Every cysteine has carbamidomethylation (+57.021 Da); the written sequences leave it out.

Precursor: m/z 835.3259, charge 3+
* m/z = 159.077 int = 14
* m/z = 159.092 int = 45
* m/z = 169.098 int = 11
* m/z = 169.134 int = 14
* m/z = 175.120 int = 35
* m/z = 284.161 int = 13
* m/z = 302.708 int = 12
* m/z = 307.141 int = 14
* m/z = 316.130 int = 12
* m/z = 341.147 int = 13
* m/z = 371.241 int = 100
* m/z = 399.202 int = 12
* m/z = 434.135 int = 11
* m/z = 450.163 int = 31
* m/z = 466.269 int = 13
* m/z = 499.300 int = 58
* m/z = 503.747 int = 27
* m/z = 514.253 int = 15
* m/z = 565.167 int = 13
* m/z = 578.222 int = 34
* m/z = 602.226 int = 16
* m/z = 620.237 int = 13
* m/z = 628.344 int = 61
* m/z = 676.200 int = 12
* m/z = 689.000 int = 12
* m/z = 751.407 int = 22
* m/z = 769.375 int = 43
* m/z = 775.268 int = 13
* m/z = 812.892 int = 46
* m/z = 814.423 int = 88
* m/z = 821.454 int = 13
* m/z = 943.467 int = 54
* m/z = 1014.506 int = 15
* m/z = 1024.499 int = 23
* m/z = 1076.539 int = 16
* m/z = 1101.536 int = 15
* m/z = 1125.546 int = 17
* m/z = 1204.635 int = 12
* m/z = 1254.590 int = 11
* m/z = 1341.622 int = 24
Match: SADCSVQT(+79.97)DDEDSAEWEQPVR
Chance of being right: 0.70
Also possible: SADCS(+79.97)VQTDDEDSAEWEQPVR, probability 0.15; SADCSVQTDDEDS(+79.97)AEWEQPVR, probability 0.10
Organism: Homo sapiens
Precursor neutral mass: 2502.956 Da
Ions assigned (best match): 159.077: b2, 159.092: immonium W, 175.120: y1, 316.130: internal EW, 371.241: y3, 399.202: y6-NH3(2+), 434.135: b4, 499.300: y4, 602.226: b6-H2O, 620.237: b6, 628.344: y5, 814.423: y6, 943.467: y7, 1014.506: y8, 1101.536: y9

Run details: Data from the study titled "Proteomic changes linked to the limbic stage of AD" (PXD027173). This one is from Homo sapiens. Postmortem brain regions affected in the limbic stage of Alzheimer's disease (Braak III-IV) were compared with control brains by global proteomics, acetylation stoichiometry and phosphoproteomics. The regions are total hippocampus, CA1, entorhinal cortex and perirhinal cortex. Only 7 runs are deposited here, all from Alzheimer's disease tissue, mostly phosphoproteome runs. Sample conditions: material: brain tissue, perirhinal cortex; clinical group: Alzheimer's disease (Braak stage III-IV); extract: Fe(III)-IMAC phosphopeptide enrichment. Digested with trypsin. Peptides were fragmented with HCD and the spectra were recorded on Q Exactive HF.